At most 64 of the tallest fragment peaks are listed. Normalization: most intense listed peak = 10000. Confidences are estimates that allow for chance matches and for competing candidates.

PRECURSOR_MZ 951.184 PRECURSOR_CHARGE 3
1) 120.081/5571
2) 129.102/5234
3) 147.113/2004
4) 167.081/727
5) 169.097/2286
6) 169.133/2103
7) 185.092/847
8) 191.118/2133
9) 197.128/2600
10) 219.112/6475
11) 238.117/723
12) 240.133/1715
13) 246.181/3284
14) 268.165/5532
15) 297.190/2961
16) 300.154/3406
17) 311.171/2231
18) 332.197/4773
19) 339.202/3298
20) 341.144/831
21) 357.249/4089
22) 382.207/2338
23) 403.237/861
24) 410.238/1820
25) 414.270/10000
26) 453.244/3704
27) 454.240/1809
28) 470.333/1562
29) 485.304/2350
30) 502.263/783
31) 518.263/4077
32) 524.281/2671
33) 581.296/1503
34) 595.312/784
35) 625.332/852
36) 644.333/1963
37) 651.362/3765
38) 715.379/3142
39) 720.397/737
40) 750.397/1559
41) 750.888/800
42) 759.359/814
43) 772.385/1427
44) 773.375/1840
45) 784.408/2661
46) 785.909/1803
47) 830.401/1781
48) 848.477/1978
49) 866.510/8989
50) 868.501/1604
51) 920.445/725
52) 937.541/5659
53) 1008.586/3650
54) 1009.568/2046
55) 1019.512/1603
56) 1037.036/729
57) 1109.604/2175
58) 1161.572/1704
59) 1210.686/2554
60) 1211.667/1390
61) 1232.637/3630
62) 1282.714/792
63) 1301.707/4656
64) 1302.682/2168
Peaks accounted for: y2 +KV = 246.181, y4 +PA = 414.270, y5 +A = 485.304, y10 = 866.510, y11 +A = 937.541, y12 +A = 1008.586, y14 +TT = 1210.686, b2 +AF = 219.112, b3 +L = 332.197, b4 +A = 403.237, b5 +D = 518.263, b8 +PSA = 773.375, b9 +F = 920.445, b10 +V = 1019.512, b12 +AA = 1161.572, b13 +A = 1232.637, a2 = 191.118, int PS-H2O = 167.081, int AP = 169.097, int PV-CO = 169.133, int PS = 185.092, int PV = 197.128, int AAP = 240.133, int APV = 268.165, int PAK = 297.190, int LAD = 300.154, int AAAP = 311.171, int AAPV = 339.202, int PAAAA = 382.207, int PVAAA = 410.238, int PAAAAA = 453.244, int PSAFV = 502.263, immonium F = 120.081
Proposed sequence: AFLADPSAFVAAAPVAAATTAAPAAAAAPAKV
Reliability: 99%
Mods: none | Formula: C131H207N33O38 | Calculated monoisotopic mass: 2850.5280 Da | Precursor neutral mass: 2850.530 Da

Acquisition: The biological source of the sample is Homo sapiens. Recorded for this sample: strain: primary erythroid progenitor (CFU-E) cells; material: whole cell lysate; clinical group: healthy donor; treatment: unstimulated, growth factor deprived; method: label-free LC-MS/MS, Q Exactive. These are HCD spectra.